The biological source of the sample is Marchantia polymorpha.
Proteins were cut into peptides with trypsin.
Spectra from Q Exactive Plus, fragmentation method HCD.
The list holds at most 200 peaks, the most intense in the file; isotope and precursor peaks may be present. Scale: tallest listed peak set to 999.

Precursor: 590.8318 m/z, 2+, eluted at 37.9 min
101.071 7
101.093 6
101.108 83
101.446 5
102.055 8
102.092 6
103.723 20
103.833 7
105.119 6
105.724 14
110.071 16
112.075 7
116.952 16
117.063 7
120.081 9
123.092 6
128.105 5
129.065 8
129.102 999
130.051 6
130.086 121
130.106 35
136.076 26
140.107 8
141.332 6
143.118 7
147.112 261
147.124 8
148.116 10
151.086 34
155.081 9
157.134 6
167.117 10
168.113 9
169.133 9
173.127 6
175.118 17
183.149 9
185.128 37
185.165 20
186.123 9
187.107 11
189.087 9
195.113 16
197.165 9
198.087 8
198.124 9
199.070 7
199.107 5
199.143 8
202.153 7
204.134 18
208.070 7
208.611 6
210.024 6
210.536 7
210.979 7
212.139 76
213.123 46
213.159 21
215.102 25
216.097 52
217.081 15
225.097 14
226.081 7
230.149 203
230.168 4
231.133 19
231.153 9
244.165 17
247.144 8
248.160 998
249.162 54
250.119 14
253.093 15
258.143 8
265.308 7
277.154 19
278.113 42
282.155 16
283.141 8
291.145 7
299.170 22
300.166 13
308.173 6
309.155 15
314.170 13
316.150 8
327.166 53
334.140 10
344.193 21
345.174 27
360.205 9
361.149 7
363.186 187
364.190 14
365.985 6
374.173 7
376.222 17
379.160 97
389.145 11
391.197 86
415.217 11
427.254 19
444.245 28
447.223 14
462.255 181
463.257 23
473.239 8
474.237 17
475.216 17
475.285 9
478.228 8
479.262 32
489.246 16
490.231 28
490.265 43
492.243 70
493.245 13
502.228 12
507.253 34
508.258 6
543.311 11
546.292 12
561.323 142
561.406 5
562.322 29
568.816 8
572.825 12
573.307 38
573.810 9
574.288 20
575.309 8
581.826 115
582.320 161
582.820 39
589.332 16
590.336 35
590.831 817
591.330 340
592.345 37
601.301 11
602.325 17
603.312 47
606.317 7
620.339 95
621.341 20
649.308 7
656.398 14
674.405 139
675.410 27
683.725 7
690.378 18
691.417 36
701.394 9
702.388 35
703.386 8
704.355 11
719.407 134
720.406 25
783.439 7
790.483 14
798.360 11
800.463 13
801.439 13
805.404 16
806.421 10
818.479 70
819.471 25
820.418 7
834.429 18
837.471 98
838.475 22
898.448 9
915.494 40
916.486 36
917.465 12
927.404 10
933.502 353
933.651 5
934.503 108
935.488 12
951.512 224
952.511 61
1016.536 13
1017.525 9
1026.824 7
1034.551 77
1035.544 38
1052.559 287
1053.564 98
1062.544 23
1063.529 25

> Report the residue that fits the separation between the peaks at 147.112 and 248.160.
Difference 101.048, in line with threonine (T) (residue mass 101.048).

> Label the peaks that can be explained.
147.112 -> y1 | 248.160 -> y2 | 363.186 -> y3 | 462.255 -> y4 | 561.323 -> y5 | 674.405 -> y6 | 837.471 -> y7 | 951.512 -> y8 | 1052.559 -> y9 | 230.149 -> b2 | 344.193 -> b3 | 507.253 -> b4 | 620.339 -> b5 | 719.407 -> b6 | 360.205 -> b6++ | 818.479 -> b7 | 933.502 -> b8 | 1034.551 -> b9 | 129.102 -> y1-H2O | 130.086 -> y1-NH3 | 231.133 -> y2-NH3 | 345.174 -> y3-H2O | 444.245 -> y4-H2O | 543.311 -> y5-H2O | 656.398 -> y6-H2O | 212.139 -> b2-H2O | 213.123 -> b2-NH3 | 327.166 -> b3-NH3 | 489.246 -> b4-H2O | 490.231 -> b4-NH3 | 602.325 -> b5-H2O | 603.312 -> b5-NH3 | 701.394 -> b6-H2O | 800.463 -> b7-H2O | 915.494 -> b8-H2O | 1016.536 -> b9-H2O | 1017.525 -> b9-NH3 | 101.108 -> a1 | 202.153 -> a2 | 479.262 -> a4 | 592.345 -> a5 | 691.417 -> a6 | 790.483 -> a7 | 581.826 -> prec-H2O++ | 582.320 -> prec-NH3++ | 590.831 -> prec++ | 185.165 -> int LV-CO | 187.107 -> int VD-CO | 189.087 -> int DT-CO | 198.087 -> int TN-H2O | 199.070 -> int DT-H2O | 199.143 -> int VV | 213.159 -> int LV | 215.102 -> int VD | 216.097 -> int TN | 217.081 -> int DT | 250.119 -> int NY-CO | 277.154 -> int YL | 278.113 -> int NY | 314.170 -> int VVD | 316.150 -> int VDT | 361.149 -> int TNY-H2O | 376.222 -> int YLV | 379.160 -> int TNY | 391.197 -> int NYL | 415.217 -> int VVDT | 427.254 -> int LVVD | 490.265 -> int NYLV | 492.243 -> int TNYL | 136.076 -> imm Y | 130.106 -> y1-H2O 13C | 148.116 -> y1 13C | 231.153 -> b2 13C | 249.162 -> y2 13C | 364.190 -> y3 13C | 463.257 -> y4 13C | 493.245 -> int TNYL 13C | 508.258 -> b4 13C | 562.322 -> y5 13C | 582.820 -> prec-NH3++ 13C | 591.330 -> prec++ 13C | 621.341 -> b5 13C | 675.410 -> y6 13C | 720.406 -> b6 13C | 838.475 -> y7 13C | 934.503 -> b8 13C | 952.511 -> y8 13C | 1053.564 -> y9 13C

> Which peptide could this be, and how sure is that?
KTNYLVVDTK
Probability correct: 99%
Competing matches: none

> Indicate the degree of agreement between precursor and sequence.
Error in ppm: -0.8 (calculated m/z 590.8322).

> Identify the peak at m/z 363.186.
m/z 363.186 = y3; the last 3 residues (DTK), charge 1+.

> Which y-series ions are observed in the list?
y1, y2, y3, y4, y5, y6, y7, y8 and y9.